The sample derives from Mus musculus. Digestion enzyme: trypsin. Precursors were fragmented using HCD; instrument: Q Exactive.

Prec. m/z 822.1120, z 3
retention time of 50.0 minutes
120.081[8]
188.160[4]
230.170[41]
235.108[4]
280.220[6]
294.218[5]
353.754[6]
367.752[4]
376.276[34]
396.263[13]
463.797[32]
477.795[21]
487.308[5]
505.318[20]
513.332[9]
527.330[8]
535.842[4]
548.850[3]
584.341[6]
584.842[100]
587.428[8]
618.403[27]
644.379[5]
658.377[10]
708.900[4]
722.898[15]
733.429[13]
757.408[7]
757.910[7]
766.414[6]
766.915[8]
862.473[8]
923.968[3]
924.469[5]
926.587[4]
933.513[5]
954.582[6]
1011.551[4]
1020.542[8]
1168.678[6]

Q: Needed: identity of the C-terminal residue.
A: Lysine (K)

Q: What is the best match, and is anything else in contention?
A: (+229.16)-K(+229.16)FGYVDFESAEDLEK(+229.16)
Confidence: high, 99%

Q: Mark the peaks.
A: y1 = 376.28; y2 = 505.32; y3 = 618.40; y4 = 733.43; y5 = 862.47; y6 = 933.51; y7 = 1020.54; b1 = 587.43; b1^2 = 294.22; b2^2 = 367.75; b3^2 = 396.26; b4 = 954.58; b4^2 = 477.80; b5^2 = 527.33; b6 = 1168.68; b6^2 = 584.84; b7^2 = 658.38; b8^2 = 722.90; b9^2 = 766.41; b12^2 = 923.97; y2-H2O = 487.31; b9-H2O^2 = 757.41; a4 = 926.59; immonium F = 120.08; intact tag = 230.17; b9-H2O^2 13C = 757.91; b9^2 13C = 766.92; b12^2 13C = 924.47

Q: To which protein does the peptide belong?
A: Nucleolin (Ncl, P09405), residues 350 to 364.

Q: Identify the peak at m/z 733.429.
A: The identity of the m/z 733.429 peak is y4: the last 4 residues (DLEK), charge 1+.